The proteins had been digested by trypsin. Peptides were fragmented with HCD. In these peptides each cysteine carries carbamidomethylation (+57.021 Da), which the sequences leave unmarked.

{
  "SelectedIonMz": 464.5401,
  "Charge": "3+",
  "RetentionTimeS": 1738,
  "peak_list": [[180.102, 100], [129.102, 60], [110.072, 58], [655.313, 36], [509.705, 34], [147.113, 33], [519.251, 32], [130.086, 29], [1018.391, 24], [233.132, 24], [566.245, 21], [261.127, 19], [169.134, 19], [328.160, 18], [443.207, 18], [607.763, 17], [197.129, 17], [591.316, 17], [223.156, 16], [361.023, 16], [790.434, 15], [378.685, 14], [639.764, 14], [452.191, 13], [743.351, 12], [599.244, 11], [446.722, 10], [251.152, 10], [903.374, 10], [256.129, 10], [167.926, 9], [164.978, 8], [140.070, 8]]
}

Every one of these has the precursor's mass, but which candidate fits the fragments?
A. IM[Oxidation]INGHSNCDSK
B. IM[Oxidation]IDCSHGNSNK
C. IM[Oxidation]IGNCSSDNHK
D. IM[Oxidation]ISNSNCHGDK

B

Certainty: very strong
Peak labels:
y1: 147.113
y5: 519.251
y7: 743.351
y8: 903.374
y8^2: 452.191
y9: 1018.391
y9^2: 509.705
y10^2: 566.245
y11^2: 639.764
b2: 261.127
y1-H2O: 129.102
y1-NH3: 130.086
y11-CH4SO^2: 607.763
b2-CH4SO: 197.129
a2: 233.132
parent-CH4SO^3: 443.207
imm(H): 110.072